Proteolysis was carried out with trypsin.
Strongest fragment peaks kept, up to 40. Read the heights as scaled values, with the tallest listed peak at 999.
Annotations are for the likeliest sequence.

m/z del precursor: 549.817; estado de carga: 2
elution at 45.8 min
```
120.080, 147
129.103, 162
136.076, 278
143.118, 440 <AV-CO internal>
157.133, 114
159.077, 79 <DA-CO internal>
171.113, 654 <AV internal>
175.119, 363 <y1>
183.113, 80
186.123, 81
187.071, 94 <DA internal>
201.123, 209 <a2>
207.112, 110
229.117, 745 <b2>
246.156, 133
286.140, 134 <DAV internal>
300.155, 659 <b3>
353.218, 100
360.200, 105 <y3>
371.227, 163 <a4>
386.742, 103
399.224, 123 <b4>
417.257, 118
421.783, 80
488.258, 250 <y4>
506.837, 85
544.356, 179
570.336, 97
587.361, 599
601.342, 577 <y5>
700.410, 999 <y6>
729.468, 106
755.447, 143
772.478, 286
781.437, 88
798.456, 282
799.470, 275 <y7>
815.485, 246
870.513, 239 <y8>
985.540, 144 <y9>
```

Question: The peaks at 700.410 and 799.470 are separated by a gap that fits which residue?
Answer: The spacing of 99.060 matches valine (V), whose residue mass is 99.068.

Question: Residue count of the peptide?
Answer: Number of residues: 10.

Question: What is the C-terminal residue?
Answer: Arginine (R)

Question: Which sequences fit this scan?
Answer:
  LDAVVIQQGR	99%

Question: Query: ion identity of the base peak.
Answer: m/z 700.410 is identified as y6, representing the last 6 residues (VIQQGR), charge 1+.

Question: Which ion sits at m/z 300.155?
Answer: m/z 300.155 is due to b3, that is, the first 3 residues (LDA), charge 1+.

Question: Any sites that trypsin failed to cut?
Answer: Zero.